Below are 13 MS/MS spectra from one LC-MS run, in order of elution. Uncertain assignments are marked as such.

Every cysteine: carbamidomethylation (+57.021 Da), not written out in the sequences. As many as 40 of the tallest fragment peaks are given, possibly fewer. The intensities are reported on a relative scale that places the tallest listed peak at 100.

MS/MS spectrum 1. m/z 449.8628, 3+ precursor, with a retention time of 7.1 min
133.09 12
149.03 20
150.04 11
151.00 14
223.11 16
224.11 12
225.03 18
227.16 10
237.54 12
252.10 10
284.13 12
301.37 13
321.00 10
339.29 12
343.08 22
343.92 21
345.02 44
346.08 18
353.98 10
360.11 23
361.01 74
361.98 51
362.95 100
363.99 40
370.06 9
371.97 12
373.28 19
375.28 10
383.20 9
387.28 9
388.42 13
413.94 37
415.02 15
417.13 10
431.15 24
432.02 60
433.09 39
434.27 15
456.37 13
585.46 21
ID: HNSYTCEATHK
Conf.: 0.75
Next best: none in contention
Fragment annotation:
133.09 12 unassigned
149.03 20 unassigned
150.04 11 unassigned
151.00 14 unassigned
223.11 16 unassigned
224.11 12 unassigned
225.03 18 unassigned
227.16 10 unassigned
237.54 12 unassigned
252.10 10 b2 or b4^2
284.13 12 y2
301.37 13 unassigned
321.00 10 unassigned
339.29 12 b3
343.08 22 unassigned
343.92 21 unassigned
345.02 44 unassigned
346.08 18 unassigned
353.98 10 unassigned
360.11 23 unassigned
361.01 74 unassigned
361.98 51 unassigned
362.95 100 unassigned
363.99 40 unassigned
370.06 9 unassigned
371.97 12 unassigned
373.28 19 y6^2 or b6-18^2
375.28 10 unassigned
383.20 9 unassigned
387.28 9 unassigned
388.42 13 unassigned
413.94 37 unassigned
415.02 15 unassigned
417.13 10 unassigned
431.15 24 unassigned
432.02 60 unassigned
433.09 39 unassigned
434.27 15 unassigned
456.37 13 y4
585.46 21 y5

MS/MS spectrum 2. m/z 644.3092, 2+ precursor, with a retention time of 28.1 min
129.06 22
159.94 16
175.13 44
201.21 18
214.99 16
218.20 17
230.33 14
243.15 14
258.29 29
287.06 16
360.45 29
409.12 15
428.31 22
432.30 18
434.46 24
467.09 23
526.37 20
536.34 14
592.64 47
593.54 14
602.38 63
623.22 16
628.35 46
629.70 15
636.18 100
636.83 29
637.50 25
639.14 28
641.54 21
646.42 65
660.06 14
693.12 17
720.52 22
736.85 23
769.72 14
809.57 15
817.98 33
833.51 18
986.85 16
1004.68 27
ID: unknown

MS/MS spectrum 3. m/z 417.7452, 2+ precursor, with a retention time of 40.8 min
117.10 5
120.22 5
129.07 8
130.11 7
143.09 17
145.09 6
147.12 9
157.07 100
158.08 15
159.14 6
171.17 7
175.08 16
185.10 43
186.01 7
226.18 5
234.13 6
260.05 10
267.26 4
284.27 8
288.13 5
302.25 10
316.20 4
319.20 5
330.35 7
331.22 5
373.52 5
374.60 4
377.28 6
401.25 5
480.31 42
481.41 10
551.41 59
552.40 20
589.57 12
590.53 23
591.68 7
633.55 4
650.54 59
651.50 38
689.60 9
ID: AIVASFAR
Conf.: 0.85
Next best: none in contention
Fragment annotation:
117.10 5 unassigned
120.22 5 Imm-F
129.07 8 unassigned
130.11 7 unassigned
143.09 17 unassigned
145.09 6 unassigned
147.12 9 unassigned
157.07 100 a2 or y1-18
158.08 15 unassigned
159.14 6 unassigned
171.17 7 unassigned
175.08 16 y1
185.10 43 b2
186.01 7 unassigned
226.18 5 unassigned
234.13 6 unassigned
260.05 10 unassigned
267.26 4 unassigned
284.27 8 b3
288.13 5 unassigned
302.25 10 unassigned
316.20 4 unassigned
319.20 5 unassigned
330.35 7 unassigned
331.22 5 unassigned
373.52 5 unassigned
374.60 4 unassigned
377.28 6 unassigned
401.25 5 unassigned
480.31 42 y4
481.41 10 y4+i
551.41 59 y5
552.40 20 y5+i
589.57 12 b6
590.53 23 unassigned
591.68 7 unassigned
633.55 4 y6-17
650.54 59 y6
651.50 38 unassigned
689.60 9 unassigned

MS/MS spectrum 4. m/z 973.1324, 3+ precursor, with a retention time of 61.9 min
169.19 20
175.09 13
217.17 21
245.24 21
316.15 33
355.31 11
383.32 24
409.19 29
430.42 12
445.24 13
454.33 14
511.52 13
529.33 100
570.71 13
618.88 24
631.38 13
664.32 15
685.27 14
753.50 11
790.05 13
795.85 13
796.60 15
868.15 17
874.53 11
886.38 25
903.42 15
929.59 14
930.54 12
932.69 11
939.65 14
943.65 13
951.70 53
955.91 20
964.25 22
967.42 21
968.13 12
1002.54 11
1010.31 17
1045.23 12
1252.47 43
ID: LMAVNGDEGEPGTFKDQLYLNTDPHR
Conf.: 0.90
Next best: none in contention
Fragment annotation:
169.19 20 unassigned
175.09 13 y1
217.17 21 a2
245.24 21 b2
316.15 33 b3
355.31 11 unassigned
383.32 24 unassigned
409.19 29 y3
430.42 12 unassigned
445.24 13 unassigned
454.33 14 unassigned
511.52 13 unassigned
529.33 100 b5
570.71 13 unassigned
618.88 24 unassigned
631.38 13 unassigned
664.32 15 unassigned
685.27 14 unassigned
753.50 11 unassigned
790.05 13 unassigned
795.85 13 unassigned
796.60 15 unassigned
868.15 17 y23^3
874.53 11 y14^2
886.38 25 unassigned
903.42 15 y15^2
929.59 14 unassigned
930.54 12 unassigned
932.69 11 unassigned
939.65 14 unassigned
943.65 13 unassigned
951.70 53 y16^2
955.91 20 unassigned
964.25 22 unassigned
967.42 21 p-18^3
968.13 12 unassigned
1002.54 11 unassigned
1010.31 17 unassigned
1045.23 12 unassigned
1252.47 43 y22^2

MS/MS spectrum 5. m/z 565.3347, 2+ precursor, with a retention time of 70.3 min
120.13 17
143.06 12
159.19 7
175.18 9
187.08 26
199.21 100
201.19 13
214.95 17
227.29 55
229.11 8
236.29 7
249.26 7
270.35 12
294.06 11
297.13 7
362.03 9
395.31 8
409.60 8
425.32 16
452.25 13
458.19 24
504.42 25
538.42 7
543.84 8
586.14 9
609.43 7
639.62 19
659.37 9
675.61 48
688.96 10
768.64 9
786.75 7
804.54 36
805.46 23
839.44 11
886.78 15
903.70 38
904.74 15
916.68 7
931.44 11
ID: LLVEGNPLFK
Conf.: 0.90
Next best: none in contention
Protein's organism: Methylorubrum extorquens
Fragment annotation:
120.13 17 Imm-F
143.06 12 unassigned
159.19 7 unassigned
175.18 9 unassigned
187.08 26 unassigned
199.21 100 a2
201.19 13 unassigned
214.95 17 unassigned
227.29 55 b2
229.11 8 unassigned
236.29 7 unassigned
249.26 7 unassigned
270.35 12 unassigned
294.06 11 y2
297.13 7 unassigned
362.03 9 unassigned
395.31 8 unassigned
409.60 8 unassigned
425.32 16 unassigned
452.25 13 y8^2
458.19 24 unassigned
504.42 25 y4
538.42 7 unassigned
543.84 8 unassigned
586.14 9 unassigned
609.43 7 b6-17
639.62 19 unassigned
659.37 9 unassigned
675.61 48 y6
688.96 10 unassigned
768.64 9 unassigned
786.75 7 y7-18
804.54 36 y7
805.46 23 y7+i
839.44 11 unassigned
886.78 15 unassigned
903.70 38 y8
904.74 15 y8+i
916.68 7 unassigned
931.44 11 unassigned

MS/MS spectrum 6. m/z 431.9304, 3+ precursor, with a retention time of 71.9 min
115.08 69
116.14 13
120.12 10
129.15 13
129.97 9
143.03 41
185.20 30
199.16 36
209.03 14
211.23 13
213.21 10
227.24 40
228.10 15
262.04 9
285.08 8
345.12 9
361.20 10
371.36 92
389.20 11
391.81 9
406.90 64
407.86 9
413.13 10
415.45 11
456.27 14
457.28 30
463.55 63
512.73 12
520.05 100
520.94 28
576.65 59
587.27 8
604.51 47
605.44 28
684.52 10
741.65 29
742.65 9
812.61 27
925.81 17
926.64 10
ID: not identified

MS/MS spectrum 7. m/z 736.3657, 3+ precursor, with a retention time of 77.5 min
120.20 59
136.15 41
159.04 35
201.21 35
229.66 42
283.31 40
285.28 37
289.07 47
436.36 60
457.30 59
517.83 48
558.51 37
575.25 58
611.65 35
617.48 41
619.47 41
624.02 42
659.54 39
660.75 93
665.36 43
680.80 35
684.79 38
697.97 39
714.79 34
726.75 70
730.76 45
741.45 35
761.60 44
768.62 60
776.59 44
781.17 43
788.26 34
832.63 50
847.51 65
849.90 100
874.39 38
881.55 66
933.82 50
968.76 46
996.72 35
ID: none found

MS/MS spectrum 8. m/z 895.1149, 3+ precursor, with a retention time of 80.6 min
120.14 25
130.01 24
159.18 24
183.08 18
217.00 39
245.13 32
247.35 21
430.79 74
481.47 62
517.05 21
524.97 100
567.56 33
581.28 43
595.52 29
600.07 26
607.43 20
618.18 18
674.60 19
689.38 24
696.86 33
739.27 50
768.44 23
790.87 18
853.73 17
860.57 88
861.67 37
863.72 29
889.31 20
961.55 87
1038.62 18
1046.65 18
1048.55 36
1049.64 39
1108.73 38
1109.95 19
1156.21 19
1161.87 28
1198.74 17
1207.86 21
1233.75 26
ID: WAIHPSQIDLANEVFTPSEAEVTK via the M+1 peak
Conf.: 0.85
Next best: none in contention
Fragment annotation:
120.14 25 Imm-F
130.01 24 unassigned
159.18 24 Imm-W
183.08 18 unassigned
217.00 39 unassigned
245.13 32 unassigned
247.35 21 unassigned
430.79 74 y8^2
481.47 62 y9^2
517.05 21 unassigned
524.97 100 b9^2
567.56 33 unassigned
581.28 43 b10^2
595.52 29 unassigned
600.07 26 unassigned
607.43 20 unassigned
618.18 18 unassigned
674.60 19 unassigned
689.38 24 unassigned
696.86 33 unassigned
739.27 50 unassigned
768.44 23 unassigned
790.87 18 unassigned
853.73 17 unassigned
860.57 88 y8
861.67 37 unassigned
863.72 29 unassigned
889.31 20 unassigned
961.55 87 y9
1038.62 18 unassigned
1046.65 18 unassigned
1048.55 36 b9
1049.64 39 unassigned
1108.73 38 y10
1109.95 19 unassigned
1156.21 19 unassigned
1161.87 28 b10
1198.74 17 unassigned
1207.86 21 y11
1233.75 26 unassigned

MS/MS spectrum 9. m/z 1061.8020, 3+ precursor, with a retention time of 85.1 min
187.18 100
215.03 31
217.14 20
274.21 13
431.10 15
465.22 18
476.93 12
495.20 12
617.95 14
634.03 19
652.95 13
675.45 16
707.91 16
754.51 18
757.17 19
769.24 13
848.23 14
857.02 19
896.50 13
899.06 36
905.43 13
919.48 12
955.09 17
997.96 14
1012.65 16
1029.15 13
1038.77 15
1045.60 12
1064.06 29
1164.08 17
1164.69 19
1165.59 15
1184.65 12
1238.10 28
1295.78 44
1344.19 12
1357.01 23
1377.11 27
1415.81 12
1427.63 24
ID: no confident match

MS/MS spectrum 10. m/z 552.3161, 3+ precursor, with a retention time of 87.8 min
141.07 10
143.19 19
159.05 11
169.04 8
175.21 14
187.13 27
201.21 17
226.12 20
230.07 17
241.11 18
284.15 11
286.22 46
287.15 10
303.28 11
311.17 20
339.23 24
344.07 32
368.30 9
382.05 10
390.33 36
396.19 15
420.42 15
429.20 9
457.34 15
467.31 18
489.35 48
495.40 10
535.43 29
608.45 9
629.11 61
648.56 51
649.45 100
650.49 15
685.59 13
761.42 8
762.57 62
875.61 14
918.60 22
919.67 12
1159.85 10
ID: none found

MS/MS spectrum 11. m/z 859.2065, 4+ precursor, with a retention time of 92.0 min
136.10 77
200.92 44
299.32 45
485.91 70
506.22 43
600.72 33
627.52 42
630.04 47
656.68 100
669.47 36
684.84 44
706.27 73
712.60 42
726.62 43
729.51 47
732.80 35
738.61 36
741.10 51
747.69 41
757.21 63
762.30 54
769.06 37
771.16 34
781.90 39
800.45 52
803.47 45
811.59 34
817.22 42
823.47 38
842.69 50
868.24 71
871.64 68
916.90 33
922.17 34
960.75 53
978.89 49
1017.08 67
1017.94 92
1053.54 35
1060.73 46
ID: none found

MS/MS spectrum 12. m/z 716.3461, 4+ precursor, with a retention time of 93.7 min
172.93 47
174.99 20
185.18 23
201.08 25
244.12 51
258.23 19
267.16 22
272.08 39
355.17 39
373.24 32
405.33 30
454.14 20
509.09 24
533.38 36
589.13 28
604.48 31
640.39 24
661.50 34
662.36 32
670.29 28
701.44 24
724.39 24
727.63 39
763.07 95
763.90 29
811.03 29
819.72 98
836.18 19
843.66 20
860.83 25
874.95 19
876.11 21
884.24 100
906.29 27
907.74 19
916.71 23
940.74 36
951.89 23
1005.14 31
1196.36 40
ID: none found

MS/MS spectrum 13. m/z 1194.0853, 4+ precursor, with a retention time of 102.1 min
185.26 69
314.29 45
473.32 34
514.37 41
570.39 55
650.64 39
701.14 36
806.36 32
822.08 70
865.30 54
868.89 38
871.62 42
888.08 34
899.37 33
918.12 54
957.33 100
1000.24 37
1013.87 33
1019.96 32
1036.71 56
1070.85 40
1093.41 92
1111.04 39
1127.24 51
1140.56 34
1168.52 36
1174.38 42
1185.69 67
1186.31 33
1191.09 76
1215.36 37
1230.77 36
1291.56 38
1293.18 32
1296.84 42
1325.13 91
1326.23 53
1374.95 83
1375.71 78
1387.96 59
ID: unassigned

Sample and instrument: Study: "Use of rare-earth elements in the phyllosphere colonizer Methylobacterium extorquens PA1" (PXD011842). The sample under study is from Methylorubrum extorquens PA1. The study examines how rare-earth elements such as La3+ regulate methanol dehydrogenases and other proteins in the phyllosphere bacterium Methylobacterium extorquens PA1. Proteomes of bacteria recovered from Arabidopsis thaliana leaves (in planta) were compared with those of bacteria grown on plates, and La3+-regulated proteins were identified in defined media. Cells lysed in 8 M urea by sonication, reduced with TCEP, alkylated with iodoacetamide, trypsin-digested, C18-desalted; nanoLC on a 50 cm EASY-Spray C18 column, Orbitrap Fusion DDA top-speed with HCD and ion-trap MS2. The sample: strain: PA1; material: bacterial cells. Digestion of the proteins employed trypsin. Peptides were fragmented with HCD and the spectra were recorded on Orbitrap Fusion. Fragments were measured at unit resolution, so match them within 0.5 m/z.